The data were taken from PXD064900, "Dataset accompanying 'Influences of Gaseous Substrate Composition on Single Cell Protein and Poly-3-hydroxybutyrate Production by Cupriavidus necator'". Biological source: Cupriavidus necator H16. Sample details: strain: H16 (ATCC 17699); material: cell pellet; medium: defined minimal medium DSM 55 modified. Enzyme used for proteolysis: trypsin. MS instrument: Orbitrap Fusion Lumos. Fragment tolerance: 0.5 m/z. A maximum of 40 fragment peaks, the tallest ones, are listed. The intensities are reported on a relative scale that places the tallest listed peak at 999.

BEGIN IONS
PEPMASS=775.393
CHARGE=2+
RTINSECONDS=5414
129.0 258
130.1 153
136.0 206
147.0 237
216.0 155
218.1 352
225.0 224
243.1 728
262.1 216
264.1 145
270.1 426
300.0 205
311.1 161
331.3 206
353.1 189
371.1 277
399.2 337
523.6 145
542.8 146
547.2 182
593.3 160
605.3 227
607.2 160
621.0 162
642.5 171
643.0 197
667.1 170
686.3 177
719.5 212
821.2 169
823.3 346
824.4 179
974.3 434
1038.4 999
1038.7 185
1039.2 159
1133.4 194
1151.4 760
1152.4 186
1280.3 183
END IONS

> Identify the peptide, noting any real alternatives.
GVLEISQEM[Oxidation]SELAK
Confidence in the match: high

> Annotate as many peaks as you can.
mz,ion
147.0,y1 +K
218.1,y2 +A
331.3,y3 +L
547.2,y5 +SE
823.3,y7 +EM[Oxidation]
1038.4,y9 +SQ
1151.4,y10 +I
270.1,b3 +GVL
399.2,b4 +E
1133.4,y10-H2O
371.1,a4
129.0,a2 or y1-H2O
824.4,y7 iso1
1152.4,y10 iso1

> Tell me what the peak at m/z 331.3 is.
At m/z 331.3 the ion is y3, which denotes the last 3 residues (LAK), charge 1+.